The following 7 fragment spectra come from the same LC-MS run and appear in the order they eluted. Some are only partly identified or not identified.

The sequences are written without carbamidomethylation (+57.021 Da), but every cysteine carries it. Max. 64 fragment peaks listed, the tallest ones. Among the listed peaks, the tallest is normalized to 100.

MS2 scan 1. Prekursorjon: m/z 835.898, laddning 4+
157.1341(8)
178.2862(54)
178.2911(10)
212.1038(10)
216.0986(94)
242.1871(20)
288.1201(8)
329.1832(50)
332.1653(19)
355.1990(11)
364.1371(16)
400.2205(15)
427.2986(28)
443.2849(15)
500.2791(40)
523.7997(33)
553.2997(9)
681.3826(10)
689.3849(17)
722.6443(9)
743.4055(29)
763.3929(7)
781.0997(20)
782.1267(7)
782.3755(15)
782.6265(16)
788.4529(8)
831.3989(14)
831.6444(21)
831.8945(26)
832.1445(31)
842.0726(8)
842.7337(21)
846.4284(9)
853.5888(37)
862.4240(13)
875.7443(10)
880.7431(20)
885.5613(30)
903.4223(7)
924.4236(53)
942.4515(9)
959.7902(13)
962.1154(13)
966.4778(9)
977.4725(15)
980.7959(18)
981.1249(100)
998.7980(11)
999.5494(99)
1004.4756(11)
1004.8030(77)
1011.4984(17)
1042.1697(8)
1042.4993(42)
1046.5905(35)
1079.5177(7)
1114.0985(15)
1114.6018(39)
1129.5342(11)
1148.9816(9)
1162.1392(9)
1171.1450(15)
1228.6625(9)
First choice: TNLAGLMDGYFHHEASIEGGQHLNVNVM[Oxidation]NR
Estimated probability: 0.85
Modified residues: oxidation on M28
Elemental formula: C142H218N44O46S2
Monoisotopic mass: 3339.5513 Da
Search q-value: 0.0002
Source protein: Formate acetyltransferase 1 (pflB, P09373)
Assigned peaks: 216.0986 = b2+, 288.1201 = EAS internal, 329.1832 = b3+, 400.2205 = b4+, 553.2997 = b6-NH3+, 782.1267 = y28++++, 782.3755 = y28++++ 13C, 782.6265 = y28++++ 13C2, 831.3989 = prec-H2O++++, 831.6444 = prec-NH3++++, 831.8945 = prec-NH3++++ 13C, 832.1445 = prec-NH3++++ 13C2, 862.4240 = y7+, 880.7431 = y23+++, 924.4236 = y24+++, 942.4515 = y17++, 962.1154 = y25+++, 981.1249 = y26+++, 1004.8030 = y27+++, 1042.4993 = y28+++, 1079.5177 = y19++

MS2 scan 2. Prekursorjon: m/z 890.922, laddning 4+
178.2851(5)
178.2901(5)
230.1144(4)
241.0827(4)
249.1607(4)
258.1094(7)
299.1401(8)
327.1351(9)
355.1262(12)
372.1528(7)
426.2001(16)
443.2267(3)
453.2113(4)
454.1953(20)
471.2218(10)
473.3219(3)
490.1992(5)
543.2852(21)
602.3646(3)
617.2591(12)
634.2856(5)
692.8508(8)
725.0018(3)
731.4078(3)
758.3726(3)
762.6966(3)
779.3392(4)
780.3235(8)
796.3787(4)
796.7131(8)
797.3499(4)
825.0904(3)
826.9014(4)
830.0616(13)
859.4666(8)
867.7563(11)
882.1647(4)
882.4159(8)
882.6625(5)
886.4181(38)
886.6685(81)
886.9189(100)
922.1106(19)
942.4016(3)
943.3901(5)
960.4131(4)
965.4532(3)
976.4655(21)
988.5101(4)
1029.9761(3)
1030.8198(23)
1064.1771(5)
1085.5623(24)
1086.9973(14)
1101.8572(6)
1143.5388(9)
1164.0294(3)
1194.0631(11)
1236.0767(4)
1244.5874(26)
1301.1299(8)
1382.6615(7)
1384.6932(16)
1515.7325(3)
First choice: QENVYYYITTLNENYHMPAMPEGAEEGIRK
Estimated probability: 0.99
Modified residues: none
Elemental formula: C157H234N40O51S2
Monoisotopic mass: 3559.6388 Da
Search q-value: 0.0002
Source protein: Pyruvate dehydrogenase E1 component (aceE, P0AFG9)
Assigned peaks: 230.1144 = a2+, 241.0827 = b2-NH3+, 258.1094 = b2+, 299.1401 = YY-CO internal, 327.1351 = YY internal, 355.1262 = b3-NH3+, 372.1528 = b3+, 443.2267 = a4+, 453.2113 = b4-H2O+, 454.1953 = b4-NH3+, 471.2218 = b4+, 473.3219 = y4+, 490.1992 = YYY internal, 543.2852 = y10++, 602.3646 = y5+, 617.2591 = b5-NH3+, 634.2856 = b5+, 692.8508 = y13++, 725.0018 = y19+++, 731.4078 = y6+, 758.3726 = y14++, 762.6966 = y20+++, 779.3392 = b6-H2O+, 780.3235 = b6-NH3+, 796.3787 = y21+++, 796.7131 = y21+++ 13C, 797.3499 = b6+, 826.9014 = y15++, 830.0616 = y22+++, 859.4666 = y8+, 867.7563 = y23+++, 886.4181 = prec-H2O++++, 886.6685 = prec-NH3++++, 886.9189 = prec-NH3++++ 13C, 922.1106 = y24+++, 942.4016 = b7-H2O+, 943.3901 = b7-NH3+, 960.4131 = b7+, 965.4532 = y17++, 976.4655 = y25+++, 988.5101 = y9+, 1029.9761 = y18++, 1030.8198 = y26+++, 1085.5623 = y10+, 1086.9973 = y19++, 1101.8572 = y28+++, 1143.5388 = y20++, 1164.0294 = b19-H2O++, 1194.0631 = y21++, 1236.0767 = y22-NH3++, 1244.5874 = y22++, 1301.1299 = y23++, 1382.6615 = y24++, 1384.6932 = y13+, 1515.7325 = y14+

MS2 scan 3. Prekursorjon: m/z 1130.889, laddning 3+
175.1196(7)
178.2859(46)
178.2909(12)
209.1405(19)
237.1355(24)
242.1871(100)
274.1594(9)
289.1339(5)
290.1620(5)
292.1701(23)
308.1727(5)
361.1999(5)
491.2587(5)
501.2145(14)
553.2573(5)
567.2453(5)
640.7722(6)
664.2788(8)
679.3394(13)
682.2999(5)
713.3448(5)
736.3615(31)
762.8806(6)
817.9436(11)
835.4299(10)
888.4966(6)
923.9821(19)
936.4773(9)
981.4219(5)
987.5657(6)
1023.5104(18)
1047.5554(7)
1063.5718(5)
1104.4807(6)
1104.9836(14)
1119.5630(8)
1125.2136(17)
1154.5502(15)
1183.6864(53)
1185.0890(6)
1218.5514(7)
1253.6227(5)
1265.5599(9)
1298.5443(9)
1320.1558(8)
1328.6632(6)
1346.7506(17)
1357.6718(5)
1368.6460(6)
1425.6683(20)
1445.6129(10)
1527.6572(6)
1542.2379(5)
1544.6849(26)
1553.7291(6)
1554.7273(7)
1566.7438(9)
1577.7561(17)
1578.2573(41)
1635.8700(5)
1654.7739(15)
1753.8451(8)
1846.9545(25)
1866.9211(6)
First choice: HVANMENANSTEFVPDCKYPVVALITEWR
Estimated probability: 0.99
Modified residues: only the fixed ones
Elemental formula: C150H228N40O46S2
Monoisotopic mass: 3389.6173 Da
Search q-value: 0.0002
Source protein: CTP synthase (pyrG, P0A7E7)
Assigned peaks: 175.1196 = y1+, 209.1405 = a2+, 237.1355 = b2+, 290.1620 = b3-H2O+, 308.1727 = b3+, 361.1999 = y2+, 501.2145 = PDCK internal, 553.2573 = b5+, 640.7722 = b12-H2O++, 664.2788 = PDCKY internal, 682.2999 = b6+, 817.9436 = y13++, 888.4966 = y7+, 923.9821 = y15++, 981.4219 = b9+, 987.5657 = y8+, 1104.4807 = b19++, 1104.9836 = b19++ 13C, 1125.2136 = prec-NH3+++, 1183.6864 = y10+, 1253.6227 = y21-H2O++, 1298.5443 = b12+, 1346.7506 = y11+, 1445.6129 = b13+, 1527.6572 = b14-NH3+, 1542.2379 = y26++, 1544.6849 = b14+, 1577.7561 = y27++, 1578.2573 = y27++ 13C, 1846.9545 = y15+

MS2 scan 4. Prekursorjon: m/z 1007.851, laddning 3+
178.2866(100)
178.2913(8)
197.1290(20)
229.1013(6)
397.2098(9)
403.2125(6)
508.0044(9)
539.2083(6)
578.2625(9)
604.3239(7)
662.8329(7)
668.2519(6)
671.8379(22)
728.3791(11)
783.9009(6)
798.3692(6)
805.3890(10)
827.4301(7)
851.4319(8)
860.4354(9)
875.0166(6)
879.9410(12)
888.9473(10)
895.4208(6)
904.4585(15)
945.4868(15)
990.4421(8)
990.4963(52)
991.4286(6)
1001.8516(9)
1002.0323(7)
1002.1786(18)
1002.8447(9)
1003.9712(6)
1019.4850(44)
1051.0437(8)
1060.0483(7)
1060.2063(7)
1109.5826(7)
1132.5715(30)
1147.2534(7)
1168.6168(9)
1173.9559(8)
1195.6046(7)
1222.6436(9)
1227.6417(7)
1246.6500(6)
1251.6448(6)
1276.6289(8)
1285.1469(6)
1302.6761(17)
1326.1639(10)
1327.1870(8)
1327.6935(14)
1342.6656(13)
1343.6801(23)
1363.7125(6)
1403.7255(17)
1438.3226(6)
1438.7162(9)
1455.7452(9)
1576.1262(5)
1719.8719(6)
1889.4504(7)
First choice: VSLIHVDVNYSDLYTGLIDVNLGDMQK
Estimated probability: 0.90
Modified residues: none
Elemental formula: C134H213N33O44S
Monoisotopic mass: 3020.5165 Da
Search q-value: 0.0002
Source protein: Universal stress protein A (uspA, P0AED2)
Assigned peaks: 578.2625 = y5+, 662.8329 = b12-H2O++, 671.8379 = b12++, 728.3791 = b13++, 783.9009 = y14++, 805.3890 = y7+, 851.4319 = b15-H2O++, 860.4354 = b15++, 879.9410 = b16-H2O++, 888.9473 = b16++, 904.4585 = y8+, 945.4868 = b17++, 1001.8516 = prec-H2O+++, 1002.0323 = b18++, 1002.1786 = prec-NH3+++, 1019.4850 = y9+, 1132.5715 = y10+, 1222.6436 = b22++, 1227.6417 = b11+, 1302.6761 = y12+, 1342.6656 = b12+, 1403.7255 = y13+, 1438.7162 = b13-NH3+, 1455.7452 = b13+, 1719.8719 = b15+

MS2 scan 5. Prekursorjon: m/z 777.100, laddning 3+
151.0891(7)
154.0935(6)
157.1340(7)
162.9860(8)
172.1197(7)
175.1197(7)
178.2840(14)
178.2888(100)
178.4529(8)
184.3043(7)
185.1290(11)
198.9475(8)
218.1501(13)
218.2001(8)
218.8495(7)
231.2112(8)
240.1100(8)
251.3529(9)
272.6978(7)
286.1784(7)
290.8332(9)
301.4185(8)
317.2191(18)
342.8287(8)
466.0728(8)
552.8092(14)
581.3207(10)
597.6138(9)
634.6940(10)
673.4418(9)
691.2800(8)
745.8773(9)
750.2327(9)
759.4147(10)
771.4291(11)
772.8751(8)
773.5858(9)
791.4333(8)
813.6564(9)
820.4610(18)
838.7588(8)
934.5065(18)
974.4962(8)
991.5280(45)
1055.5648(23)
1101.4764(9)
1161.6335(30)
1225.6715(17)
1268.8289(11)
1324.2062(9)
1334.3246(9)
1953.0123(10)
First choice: LATLDDLLAEIGLGNAM[Oxidation]SVVVAK
Estimated probability: 0.90
Modified residues: oxidation on M17
Elemental formula: C102H177N25O34S
Monoisotopic mass: 2328.2610 Da
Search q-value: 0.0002
Source protein: Guanosine-3',5'-bis(diphosphate) 3'-pyrophosphohydrolase (spoT, P0AG25)
Assigned peaks: 157.1340 = a2+, 185.1290 = b2+, 218.1501 = y2+, 286.1784 = b3+, 317.2191 = y3+, 552.8092 = y11++, 581.3207 = y12++, 820.4610 = y8+, 934.5065 = y9+, 974.4962 = y10-NH3+, 991.5280 = y10+, 1055.5648 = b10+, 1161.6335 = y12+, 1225.6715 = b12+

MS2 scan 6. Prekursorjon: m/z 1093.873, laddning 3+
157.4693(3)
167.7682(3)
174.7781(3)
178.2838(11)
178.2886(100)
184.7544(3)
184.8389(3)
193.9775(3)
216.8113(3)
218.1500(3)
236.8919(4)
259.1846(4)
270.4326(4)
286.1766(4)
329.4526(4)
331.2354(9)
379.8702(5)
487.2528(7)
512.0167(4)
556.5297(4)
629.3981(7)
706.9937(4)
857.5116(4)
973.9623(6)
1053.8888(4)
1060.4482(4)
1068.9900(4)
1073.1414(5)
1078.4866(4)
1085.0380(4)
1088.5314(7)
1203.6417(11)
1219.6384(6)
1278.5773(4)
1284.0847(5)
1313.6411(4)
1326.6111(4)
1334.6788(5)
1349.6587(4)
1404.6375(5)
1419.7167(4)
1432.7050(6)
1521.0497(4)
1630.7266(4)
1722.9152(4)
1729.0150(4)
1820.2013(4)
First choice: TLAMPADTNANGDIFGGWLMSQMDIGGAILAK
Estimated probability: 0.60
Assigned peaks: 218.1500 = y2+, 286.1766 = b3+, 331.2354 = y3+, 629.3981 = y7+, 857.5116 = y9+, 1203.6417 = y12+, 1334.6788 = y13+

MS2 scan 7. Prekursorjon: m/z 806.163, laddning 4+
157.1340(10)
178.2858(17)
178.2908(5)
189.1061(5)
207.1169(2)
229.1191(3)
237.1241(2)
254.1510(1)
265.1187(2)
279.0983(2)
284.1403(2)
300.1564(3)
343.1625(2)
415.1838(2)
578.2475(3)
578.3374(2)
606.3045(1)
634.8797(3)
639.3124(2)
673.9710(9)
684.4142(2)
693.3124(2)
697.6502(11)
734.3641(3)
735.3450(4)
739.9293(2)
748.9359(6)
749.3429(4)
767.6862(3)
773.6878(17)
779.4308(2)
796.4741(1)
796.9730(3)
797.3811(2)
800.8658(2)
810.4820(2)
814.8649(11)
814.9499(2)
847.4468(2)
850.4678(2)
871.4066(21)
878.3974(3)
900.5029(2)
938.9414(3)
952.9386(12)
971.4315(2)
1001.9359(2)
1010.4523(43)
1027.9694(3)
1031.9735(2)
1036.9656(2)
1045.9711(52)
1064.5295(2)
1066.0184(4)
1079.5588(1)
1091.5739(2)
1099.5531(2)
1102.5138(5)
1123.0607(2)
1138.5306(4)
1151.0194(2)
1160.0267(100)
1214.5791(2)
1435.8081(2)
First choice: SGIEVLSSYQPQQQLQCLAMLIQCSLAR
Estimated probability: 0.60
Assigned peaks: 606.3045 = y5+, 734.3641 = y6+, 847.4468 = y7+, 1064.5295 = b10+, 1079.5588 = y18++, 1091.5739 = y9+

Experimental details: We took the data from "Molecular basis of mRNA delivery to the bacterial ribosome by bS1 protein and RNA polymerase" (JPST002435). Source species: Escherichia coli. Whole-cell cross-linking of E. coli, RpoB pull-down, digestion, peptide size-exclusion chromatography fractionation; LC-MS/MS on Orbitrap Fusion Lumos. Recorded for this sample: fraction: peptide SEC fraction 6. The digesting enzyme was trypsin. Spectra were recorded on Orbitrap Fusion Lumos using HCD fragmentation.